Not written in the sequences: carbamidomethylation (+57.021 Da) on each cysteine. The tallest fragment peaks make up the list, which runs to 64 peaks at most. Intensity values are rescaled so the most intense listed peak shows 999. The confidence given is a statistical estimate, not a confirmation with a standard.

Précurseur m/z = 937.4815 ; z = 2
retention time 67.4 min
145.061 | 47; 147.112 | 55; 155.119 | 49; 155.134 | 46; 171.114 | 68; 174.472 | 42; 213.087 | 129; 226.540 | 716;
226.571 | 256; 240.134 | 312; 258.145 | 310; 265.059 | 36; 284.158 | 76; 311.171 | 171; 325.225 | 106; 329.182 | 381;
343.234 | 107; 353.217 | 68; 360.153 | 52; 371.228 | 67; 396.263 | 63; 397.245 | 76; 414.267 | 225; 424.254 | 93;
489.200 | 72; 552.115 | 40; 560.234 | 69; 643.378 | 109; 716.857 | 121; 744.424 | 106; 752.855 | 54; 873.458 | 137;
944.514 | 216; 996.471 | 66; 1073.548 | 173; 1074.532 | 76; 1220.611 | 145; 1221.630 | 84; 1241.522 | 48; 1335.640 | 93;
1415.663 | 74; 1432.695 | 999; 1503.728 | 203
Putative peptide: LGSIAPDFEAETTQGPIK (99%)
Formula: C83H132N20O29
Mass error: +0.8 ppm
Explained intensity: 71%
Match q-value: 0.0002
Neutral mass: 1872.948 Da
What each peak is:
y1	147.112
y4	414.267
y6	643.378
y7	744.424
y8	873.458
y9	944.514
y10	1073.548
y11	1220.611
y12	1335.640
y13	1432.695
y13 2+	716.857
y14	1503.728
b2	171.114
b3	258.145
b4	371.228
y4-H2O	396.263
y4-NH3	397.245
y13-NH3	1415.663
b3-H2O	240.134
b4-H2O	353.217
b5-H2O	424.254
a4	343.234
GS internal	145.061
PD internal	213.087
GSIA internal	329.182
PDF internal	360.153
PDFE internal	489.200
PDFEA internal	560.234

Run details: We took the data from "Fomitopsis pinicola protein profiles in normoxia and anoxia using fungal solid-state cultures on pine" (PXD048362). The sample analysed here came from Fomitopsis pinicola. enzyme=trypsin. Analysis was carried out on Orbitrap Exploris 480.